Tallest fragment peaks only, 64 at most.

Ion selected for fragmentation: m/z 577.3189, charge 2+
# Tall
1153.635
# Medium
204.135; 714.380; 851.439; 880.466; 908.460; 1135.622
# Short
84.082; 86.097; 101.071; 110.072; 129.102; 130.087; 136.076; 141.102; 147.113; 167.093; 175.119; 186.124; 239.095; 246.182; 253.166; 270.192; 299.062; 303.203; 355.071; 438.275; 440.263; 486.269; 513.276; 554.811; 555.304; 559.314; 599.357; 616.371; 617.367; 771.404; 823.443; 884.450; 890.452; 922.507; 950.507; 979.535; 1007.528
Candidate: LRSEIDH[+57.0215]VK
Reliability: 70%
Interpreted peaks: 1153.635 is precursor | 908.460 is b7 | 714.380 is b6 | 880.466 is a7 | 440.263 is y3 | 110.072 is Imm-H | 1007.528 is b8 | 253.166 is b2-NH3 | 86.097 is Imm-L/I | 129.102 is y1-H2O | 84.082 is Imm-K-NH3 | 979.535 is a8 | 130.087 is y1-NH3 | 890.452 is b7-H2O | 486.269 is b4 | 884.450 is y7 | 147.113 is y1 | 599.357 is b5 | 246.182 is y2 | 270.192 is b2

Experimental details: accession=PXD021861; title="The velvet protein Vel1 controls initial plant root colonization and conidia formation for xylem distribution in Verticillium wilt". organism=Verticillium dahliae JR2. Conditions of this sample: strain: JR2; material: mycelium; medium: potato dextrose medium; time: 72 h growth; extract: GFP-Trap affinity pull-down. Proteolysis: trypsin. For these measurements the instrument was Q Exactive HF. Fragment m/z values are singly charged equivalents where a charge could be assigned, and as recorded otherwise.